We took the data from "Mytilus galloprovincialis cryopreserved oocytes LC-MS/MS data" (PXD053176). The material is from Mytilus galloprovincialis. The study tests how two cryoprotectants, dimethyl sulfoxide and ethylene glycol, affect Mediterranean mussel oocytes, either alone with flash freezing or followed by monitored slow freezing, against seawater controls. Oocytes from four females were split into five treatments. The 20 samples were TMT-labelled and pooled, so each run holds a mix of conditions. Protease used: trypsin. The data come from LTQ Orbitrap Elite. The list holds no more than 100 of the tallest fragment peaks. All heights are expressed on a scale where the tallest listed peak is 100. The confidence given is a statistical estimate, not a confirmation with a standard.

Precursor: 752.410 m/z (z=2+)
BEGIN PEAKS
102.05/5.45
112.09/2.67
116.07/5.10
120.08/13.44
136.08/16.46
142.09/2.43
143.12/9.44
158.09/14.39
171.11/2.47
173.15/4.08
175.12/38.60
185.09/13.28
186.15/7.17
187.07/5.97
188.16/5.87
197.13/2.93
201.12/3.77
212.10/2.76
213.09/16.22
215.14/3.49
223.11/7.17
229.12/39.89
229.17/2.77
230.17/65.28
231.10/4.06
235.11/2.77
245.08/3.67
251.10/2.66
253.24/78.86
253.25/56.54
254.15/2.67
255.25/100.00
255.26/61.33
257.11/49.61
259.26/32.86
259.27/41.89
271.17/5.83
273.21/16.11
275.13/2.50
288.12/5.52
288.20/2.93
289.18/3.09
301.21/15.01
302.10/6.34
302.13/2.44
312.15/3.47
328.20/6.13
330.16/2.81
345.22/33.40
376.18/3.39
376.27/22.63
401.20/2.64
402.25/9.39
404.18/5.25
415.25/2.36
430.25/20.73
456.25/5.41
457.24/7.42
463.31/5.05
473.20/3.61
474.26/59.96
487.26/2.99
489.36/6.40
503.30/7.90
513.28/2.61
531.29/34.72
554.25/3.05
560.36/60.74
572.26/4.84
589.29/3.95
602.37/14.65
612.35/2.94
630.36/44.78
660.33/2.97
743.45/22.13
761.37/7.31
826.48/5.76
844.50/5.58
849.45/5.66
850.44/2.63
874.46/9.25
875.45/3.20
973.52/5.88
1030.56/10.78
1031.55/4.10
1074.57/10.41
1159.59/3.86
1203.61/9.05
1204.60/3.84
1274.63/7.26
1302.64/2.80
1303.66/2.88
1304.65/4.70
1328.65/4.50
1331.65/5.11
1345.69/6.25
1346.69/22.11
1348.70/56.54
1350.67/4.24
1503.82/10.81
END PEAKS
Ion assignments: 102.05 -> immonium E, 112.09 -> immonium R-NH3, 158.09 -> y1-NH3, 175.12 -> y1, 230.17 -> cleaved tag, 271.17 -> y2-NH3, 273.21 -> a1, 288.12 -> internal TAD, 288.20 -> y2, 301.21 -> b1, 302.10 -> internal DEG, 312.15 -> internal ETV-H2O, 328.20 -> y3-NH3, 330.16 -> internal ETV, 345.22 -> y3, 401.20 -> internal ITAD, 402.25 -> a2, 415.25 -> internal TVIT, 430.25 -> b2, 456.25 -> y4-H2O, 457.24 -> y4-NH3, 474.26 -> y4, 487.26 -> y9^2, 503.30 -> a3, 513.28 -> b3-H2O, 531.29 -> b3, 572.26 -> y5-NH3, 589.29 -> y5, 602.37 -> a4, 612.35 -> b4-H2O, 630.36 -> b4, 660.33 -> y6, 743.45 -> b5, 761.37 -> y7, 826.48 -> b6-H2O, 844.50 -> b6, 874.46 -> y8, 973.52 -> y9, 1030.56 -> b8, 1074.57 -> y10, 1159.59 -> b9, 1203.61 -> y11, 1503.82 -> p
Candidates, best first:
- [+229.1629]-AETVITADEGIR, 0.99
Elemental formula: C61[13C]4H111N16[15N]O23; Matched intensity: 39%; Bond coverage: 11 of 11; Taxon: Mytilus galloprovincialis; Measured neutral mass: 1502.805 Da